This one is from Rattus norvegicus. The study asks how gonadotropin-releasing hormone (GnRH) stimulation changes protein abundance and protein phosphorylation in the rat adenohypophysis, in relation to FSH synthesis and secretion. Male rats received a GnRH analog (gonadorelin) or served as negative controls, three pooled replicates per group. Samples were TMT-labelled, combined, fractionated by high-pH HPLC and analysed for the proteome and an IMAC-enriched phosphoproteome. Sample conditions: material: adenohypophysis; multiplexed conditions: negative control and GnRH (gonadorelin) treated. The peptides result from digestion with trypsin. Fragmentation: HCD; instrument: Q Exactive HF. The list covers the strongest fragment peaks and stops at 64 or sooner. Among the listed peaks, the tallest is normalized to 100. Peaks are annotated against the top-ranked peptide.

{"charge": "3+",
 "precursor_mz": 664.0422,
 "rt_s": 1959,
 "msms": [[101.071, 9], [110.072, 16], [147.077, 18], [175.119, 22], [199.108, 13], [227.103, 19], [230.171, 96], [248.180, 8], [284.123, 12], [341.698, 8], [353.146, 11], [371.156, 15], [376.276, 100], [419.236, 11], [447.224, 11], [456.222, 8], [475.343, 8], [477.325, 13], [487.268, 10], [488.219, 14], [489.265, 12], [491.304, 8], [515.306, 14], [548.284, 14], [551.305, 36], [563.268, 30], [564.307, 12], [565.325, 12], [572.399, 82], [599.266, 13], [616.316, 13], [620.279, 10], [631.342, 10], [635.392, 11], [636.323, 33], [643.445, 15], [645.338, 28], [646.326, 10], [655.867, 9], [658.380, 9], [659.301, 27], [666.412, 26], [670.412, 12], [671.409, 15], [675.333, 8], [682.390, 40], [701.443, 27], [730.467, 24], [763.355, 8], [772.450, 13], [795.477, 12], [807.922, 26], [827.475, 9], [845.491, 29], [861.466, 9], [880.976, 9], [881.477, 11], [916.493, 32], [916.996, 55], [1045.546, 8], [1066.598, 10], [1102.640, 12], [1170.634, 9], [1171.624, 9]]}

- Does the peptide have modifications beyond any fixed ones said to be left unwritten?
  Yes, as follows: a TMT 6/10/11-plex tag on the N-terminus, carbamidomethylation on C2, a TMT 6/10/11-plex tag on K5, carbamidomethylation on C7 and a TMT 6/10/11-plex tag on K11.

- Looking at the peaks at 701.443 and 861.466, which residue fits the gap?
  Peak-to-peak difference 160.023; matches cysteine (C) with carbamidomethylation, residue mass 160.031.

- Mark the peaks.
  376.276 = y1+ +K(+229.16); 491.304 = y2+ +D; 701.443 = y4+ +PL; 861.466 = y5+ +C(+57.02); 666.412 = y7++ +K(+229.16)L; 772.450 = y9++ +PD; 515.306 = y9+++; 447.224 = b2+ +(+229.16)-GC(+57.02); 659.301 = b4+ +PD; 565.325 = b6++ +K(+229.16)L; 645.338 = b7++ +C(+57.02); 807.922 = b10++ +PLD; 230.171 = tag ion

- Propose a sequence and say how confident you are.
  (+229.16)-GC(+57.02)PDK(+229.16)LC(+57.02)PLDK(+229.16) (very high)